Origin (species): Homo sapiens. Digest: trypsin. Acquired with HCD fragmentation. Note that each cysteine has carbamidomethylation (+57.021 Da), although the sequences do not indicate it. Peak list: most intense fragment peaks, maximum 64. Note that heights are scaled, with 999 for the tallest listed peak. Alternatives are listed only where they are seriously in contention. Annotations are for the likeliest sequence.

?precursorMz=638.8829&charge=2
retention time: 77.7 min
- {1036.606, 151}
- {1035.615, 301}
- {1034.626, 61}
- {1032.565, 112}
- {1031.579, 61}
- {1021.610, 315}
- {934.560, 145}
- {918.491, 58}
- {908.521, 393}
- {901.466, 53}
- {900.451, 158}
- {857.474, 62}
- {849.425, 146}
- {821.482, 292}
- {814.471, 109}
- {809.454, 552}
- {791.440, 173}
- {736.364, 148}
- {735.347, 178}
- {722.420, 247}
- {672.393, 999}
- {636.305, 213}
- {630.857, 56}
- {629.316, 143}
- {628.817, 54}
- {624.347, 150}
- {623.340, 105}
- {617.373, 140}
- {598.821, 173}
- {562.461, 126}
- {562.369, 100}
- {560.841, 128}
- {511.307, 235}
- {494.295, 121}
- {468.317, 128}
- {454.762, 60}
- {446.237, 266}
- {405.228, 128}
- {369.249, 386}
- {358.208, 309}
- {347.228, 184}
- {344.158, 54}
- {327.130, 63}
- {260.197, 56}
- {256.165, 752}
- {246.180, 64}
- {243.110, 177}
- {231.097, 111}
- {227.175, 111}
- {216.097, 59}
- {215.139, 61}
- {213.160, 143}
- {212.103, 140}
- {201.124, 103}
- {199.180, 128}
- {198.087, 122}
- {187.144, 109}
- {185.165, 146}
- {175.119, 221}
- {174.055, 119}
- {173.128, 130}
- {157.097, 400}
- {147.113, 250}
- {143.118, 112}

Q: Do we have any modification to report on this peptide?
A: Yes, record carbamylation on the N-terminus.

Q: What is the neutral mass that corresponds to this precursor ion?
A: (m/z − 1.00728) × 2 = 1275.751 Da.

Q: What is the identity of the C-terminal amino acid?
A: K = lysine.

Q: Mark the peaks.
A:
- y1 +K, 147.113
- y2 +V, 246.180
- y3 +T, 347.228
- y6 +PEV, 672.393
- y7 +H, 809.454
- y7++, 405.228
- y8 +V, 908.521
- y8++, 454.762
- y9 +I, 1021.610
- y9++, 511.307
- y10++ +V, 560.841
- b1 +(+43.01)-L, 157.097
- b2 +V, 256.165
- b3 +I, 369.249
- b4 +V, 468.317
- b9, 1031.579
- y7-H2O, 791.440
- internal-VT-CO, 173.128
- internal-VI-CO, 185.165
- internal-VT, 201.124
- internal-VI, 213.160

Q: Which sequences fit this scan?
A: (+43.01)-LVIVHPEVTVK
Estimated confidence: high

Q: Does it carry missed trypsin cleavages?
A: It has none.

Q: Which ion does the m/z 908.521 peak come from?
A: The ion y8 accounts for m/z 908.521: the last 8 residues (VHPEVTVK), charge 1+.

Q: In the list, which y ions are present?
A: y1, y2, y3, y6, y7, y8, y9 and y10.